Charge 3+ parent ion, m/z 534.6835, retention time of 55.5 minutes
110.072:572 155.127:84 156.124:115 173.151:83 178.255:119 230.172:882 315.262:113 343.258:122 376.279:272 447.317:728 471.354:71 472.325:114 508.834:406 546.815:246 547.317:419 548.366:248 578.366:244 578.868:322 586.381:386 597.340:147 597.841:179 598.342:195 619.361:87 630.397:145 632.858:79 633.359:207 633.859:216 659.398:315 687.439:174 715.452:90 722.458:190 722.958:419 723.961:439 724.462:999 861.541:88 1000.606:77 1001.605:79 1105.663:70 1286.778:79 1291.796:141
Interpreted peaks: 230.172 [tag ion], 376.279 [y1], 447.317 [y2], 471.354 [b2], 472.325 [b4++], 508.834 [y5++], 578.366 [b6++], 578.868 [b6++ isotope], 586.381 [b3], 659.398 [y4]
Potential peptides:
- LK[+229.1629]DK[+229.1629]PDAK[+229.1629] (confidence 99%)
Mods: a TMT 6/10/11-plex tag on K2, a TMT 6/10/11-plex tag on K4 and a TMT 6/10/11-plex tag on K8
Molecular formula: C64[13C]12H131N14[15N]3O19
Monoisotopic mass: 1601.0121 Da
Error: +10.3 ppm
Share of listed intensity explained: 38%
Backbone bonds with an ion: 5 of 7
From protein: Formate--tetrahydrofolate ligase 1 (fhs1, Q251P8)
Residues: 48-55
Taxon: Desulfitobacterium hafniense
Neutral mass: 1601.029 Da
Order taken from the database: L1-K2, P5-D6

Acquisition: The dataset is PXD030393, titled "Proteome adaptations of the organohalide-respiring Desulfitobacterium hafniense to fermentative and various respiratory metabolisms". Source organism: Desulfitobacterium hafniense DCB-2. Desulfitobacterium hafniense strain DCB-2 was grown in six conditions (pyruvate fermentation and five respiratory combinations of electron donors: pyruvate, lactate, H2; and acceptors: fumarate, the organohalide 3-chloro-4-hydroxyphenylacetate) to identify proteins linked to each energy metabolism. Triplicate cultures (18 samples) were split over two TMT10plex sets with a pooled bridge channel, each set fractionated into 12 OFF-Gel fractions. Recorded for this sample: strain: DCB-2; material: cells; extract: OFF-Gel peptide fraction; fraction: 11. Protein digestion was performed with trypsin. Fragmentation: HCD; instrument: Orbitrap Fusion Lumos.